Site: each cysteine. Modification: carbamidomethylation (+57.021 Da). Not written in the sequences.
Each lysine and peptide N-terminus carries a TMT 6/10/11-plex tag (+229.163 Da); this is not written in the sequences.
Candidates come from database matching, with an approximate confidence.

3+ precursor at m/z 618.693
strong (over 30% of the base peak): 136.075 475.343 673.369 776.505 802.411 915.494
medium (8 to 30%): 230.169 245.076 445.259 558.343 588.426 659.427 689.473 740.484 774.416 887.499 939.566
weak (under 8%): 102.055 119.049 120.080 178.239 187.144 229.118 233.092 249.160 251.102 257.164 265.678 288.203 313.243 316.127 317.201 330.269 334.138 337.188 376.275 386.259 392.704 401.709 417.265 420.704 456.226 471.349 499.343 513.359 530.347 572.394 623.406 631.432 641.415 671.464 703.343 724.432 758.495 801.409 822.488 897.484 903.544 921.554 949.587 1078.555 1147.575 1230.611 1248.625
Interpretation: SQIDELYSTIKV [secure, 99%]
Bond coverage: 10 of 11
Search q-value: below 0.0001
Protein match: Long-chain-fatty-acid--CoA ligase (ACSL1, A0ABI7X0R7)
Taxon: Felis catus
Measured neutral mass: 1853.057 Da
Order not fixed by the main ion series: K11-V12
Marked peaks: 475.343 = y2+ | 588.426 = y3+ | 689.473 = y4+ | 776.505 = y5+ | 939.566 = y6+ | 317.201 = b1+ | 445.259 = b2+ | 558.343 = b3+ | 673.369 = b4+ | 802.411 = b5+ | 915.494 = b6+ | 1078.555 = b7+ | 671.464 = y4-H2O+ | 758.495 = y5-H2O+ | 921.554 = y6-H2O+ | 897.484 = b6-H2O+ | 1147.575 = b8-H2O+ | 1248.625 = b9-H2O+ | 417.265 = a2+ | 530.347 = a3+ | 774.416 = a5+ | 887.499 = a6+ | 229.118 = internal ID | 233.092 = internal YS-H2O | 245.076 = internal DE | 251.102 = internal YS | 471.349 = internal IK | 572.394 = internal TIK | 659.427 = internal STIK | 102.055 = Imm-E | 136.075 = Imm-Y | 230.169 = whole tag

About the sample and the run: Sample source (organism): Felis catus. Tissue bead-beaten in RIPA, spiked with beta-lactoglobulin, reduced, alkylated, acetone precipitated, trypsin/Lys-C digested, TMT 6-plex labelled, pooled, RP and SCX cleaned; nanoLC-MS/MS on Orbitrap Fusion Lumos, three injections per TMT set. Recorded for this sample: material: kidney cortex. Peptides were generated by digestion with trypsin. The peptides were measured on Orbitrap Fusion Lumos.